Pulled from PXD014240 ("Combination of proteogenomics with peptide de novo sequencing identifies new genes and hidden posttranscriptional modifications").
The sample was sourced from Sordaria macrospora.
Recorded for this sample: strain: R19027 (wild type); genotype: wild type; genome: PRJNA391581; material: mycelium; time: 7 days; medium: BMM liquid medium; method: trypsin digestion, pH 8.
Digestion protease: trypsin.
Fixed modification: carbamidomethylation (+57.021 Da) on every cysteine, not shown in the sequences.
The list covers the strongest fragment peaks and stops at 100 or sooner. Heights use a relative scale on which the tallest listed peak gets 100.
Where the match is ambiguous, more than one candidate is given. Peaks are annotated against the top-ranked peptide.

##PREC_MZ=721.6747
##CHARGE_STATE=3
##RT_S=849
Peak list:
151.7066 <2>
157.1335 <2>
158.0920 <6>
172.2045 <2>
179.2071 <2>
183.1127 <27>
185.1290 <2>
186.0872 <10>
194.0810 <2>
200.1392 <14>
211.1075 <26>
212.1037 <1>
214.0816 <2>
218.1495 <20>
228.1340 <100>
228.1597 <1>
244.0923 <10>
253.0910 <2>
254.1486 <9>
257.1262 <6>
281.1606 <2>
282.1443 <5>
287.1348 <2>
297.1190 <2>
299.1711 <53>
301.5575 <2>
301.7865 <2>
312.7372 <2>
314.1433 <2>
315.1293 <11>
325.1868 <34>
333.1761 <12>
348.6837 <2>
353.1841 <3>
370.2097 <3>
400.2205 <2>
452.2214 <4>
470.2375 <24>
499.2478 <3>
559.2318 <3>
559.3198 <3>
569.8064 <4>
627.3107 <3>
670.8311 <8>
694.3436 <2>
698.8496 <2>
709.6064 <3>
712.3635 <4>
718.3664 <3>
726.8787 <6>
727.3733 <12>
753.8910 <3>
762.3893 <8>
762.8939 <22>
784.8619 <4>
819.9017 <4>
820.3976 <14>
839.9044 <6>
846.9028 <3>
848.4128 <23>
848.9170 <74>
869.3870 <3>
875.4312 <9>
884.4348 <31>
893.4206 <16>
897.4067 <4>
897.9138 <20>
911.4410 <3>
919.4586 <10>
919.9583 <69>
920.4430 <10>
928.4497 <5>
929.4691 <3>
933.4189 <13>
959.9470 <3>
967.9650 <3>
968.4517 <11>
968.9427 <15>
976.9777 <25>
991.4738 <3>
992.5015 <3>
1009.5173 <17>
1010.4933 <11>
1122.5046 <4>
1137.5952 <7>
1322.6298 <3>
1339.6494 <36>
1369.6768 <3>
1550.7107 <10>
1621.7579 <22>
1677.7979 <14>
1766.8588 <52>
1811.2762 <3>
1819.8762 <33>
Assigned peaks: y(2) at 218.1495, y(3) at 333.1761, y(4) at 470.2375, y(6) at 712.3635, y(13) at 1550.7107, y(14) at 1621.7579, y(16)(2+) at 897.4067, y(18)(2+) at 968.4517, b(2) at 228.1340, b(3) at 299.1711, b(4) at 370.2097, b(10) at 928.4497, y(4)-H2O at 452.2214, y(9)-H3PO4 at 1009.5173, y(12)-H3PO4 at 1339.6494, y(13)-H3PO4(2+) at 726.8787, y(14)-H3PO4(2+) at 762.3893, y(15)-H3PO4(2+) at 819.9017, y(16)-H3PO4(2+) at 848.4128, y(17)-H3PO4 at 1766.8588, y(18)-H3PO4(2+) at 919.4586, y(18)-NH3(2+) at 959.9470, b(2)-NH3 at 211.1075, b(3)-H2O at 281.1606, b(3)-NH3 at 282.1443, b(4)-NH3 at 353.1841, b(12)-H2O at 1137.5952, a(2) at 200.1392, internal-AI-CO at 157.1335, internal-NA-CO at 158.0920, internal-AI at 185.1290, internal-NA at 186.0872, internal-EN at 244.0923, internal-HD at 253.0910, internal-NAA at 257.1262, internal-NAAG at 314.1433, internal-AAGD at 315.1293
Top candidate: LNAAGDAISDKVS(+79.97)ENKHDAK
Est. probability: 65%
Could also be: LNAAGDAIS(+79.97)DKVSENKHDAK (10%)
These differ only in where the modification sits.